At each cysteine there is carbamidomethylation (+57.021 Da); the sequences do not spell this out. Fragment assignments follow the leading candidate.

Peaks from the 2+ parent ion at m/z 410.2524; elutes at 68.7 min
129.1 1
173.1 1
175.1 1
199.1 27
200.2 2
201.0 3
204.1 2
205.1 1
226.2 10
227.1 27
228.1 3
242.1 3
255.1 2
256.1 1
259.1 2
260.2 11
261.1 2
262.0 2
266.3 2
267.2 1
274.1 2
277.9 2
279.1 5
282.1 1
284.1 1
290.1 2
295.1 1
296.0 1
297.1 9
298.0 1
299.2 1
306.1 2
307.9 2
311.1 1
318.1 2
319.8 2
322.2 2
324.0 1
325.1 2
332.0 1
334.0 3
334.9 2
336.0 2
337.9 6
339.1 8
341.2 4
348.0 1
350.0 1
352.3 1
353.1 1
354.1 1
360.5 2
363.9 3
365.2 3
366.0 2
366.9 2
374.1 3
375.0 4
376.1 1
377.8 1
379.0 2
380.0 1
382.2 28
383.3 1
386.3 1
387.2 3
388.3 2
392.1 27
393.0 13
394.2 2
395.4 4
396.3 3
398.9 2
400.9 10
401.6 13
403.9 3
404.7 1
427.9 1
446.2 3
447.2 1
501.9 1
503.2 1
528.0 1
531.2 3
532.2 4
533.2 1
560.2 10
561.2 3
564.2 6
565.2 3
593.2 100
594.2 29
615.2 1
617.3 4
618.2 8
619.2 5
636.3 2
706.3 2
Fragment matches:
- y2+ +IK, 260.2
- y4+ +AD, 446.2
- y5+ +F, 593.2
- y5++, 297.1
- y6+ +I, 706.3
- b2+ +LI, 227.1
- b3+ +F, 374.1
- b5+ +AD, 560.2
- y2-H2O+, 242.1
- a2+, 199.1
- a5+, 532.2
- y4+ M+1, 447.2
- b5+ M+1, 561.2
- y5+ M+1, 594.2
Candidate sequences:
* LIFADIK, 95%
PTMs: none; Elemental formula: C40H66N8O10; Monoisotopic mass: 818.4902 Da; Backbone bonds with an ion: 4 of 6; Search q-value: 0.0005; Taxon: Escherichia coli; Order taken from the database: A4-D5, I6-K7

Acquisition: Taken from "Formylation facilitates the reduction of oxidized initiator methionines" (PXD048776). Sample organism: Escherichia coli. The peptides result from digestion with trypsin. Fragmented using CID. Fragment tolerance: 0.5 m/z.